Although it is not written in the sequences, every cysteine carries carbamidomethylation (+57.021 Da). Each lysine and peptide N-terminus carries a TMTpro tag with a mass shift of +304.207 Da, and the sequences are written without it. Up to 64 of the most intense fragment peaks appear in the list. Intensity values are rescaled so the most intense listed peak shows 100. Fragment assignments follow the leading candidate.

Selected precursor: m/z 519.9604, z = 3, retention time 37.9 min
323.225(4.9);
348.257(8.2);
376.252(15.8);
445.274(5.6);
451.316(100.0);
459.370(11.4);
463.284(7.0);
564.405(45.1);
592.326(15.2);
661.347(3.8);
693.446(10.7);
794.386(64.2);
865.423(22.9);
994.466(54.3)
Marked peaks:
m/z 348.26: a1
m/z 376.25: b1
m/z 445.27: b2-H2O
m/z 451.32: y1
m/z 463.28: b2
m/z 564.41: y2
m/z 592.33: b3
m/z 661.35: b4-H2O
m/z 693.45: y3
m/z 794.39: b5
m/z 865.42: b6
m/z 994.47: b7
Peptide: ASESDAEIK (0.99)
Modifications: only the fixed ones
Chemical formula: C54[13C]14H114N12[15N]4O24
Mass error: +3.3 ppm
Matched intensity: 96%
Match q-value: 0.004
Protein match: Cytospin-B (SPECC1, Q5M775)
Taxon: Homo sapiens

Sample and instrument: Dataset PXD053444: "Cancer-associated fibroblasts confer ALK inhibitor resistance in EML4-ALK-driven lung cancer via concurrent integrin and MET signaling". Organism(s): Homo sapiens. Conditions of this sample: run type: fraction series; extract: whole proteome (no phospho-enrichment); tmt channels: vehicle (DMSO) or ALK inhibitor (AL1), monoculture or coculture with fibroblasts, 4 replicates each; fraction: 06. Digestion of the proteins employed trypsin. Instrument | Q Exactive.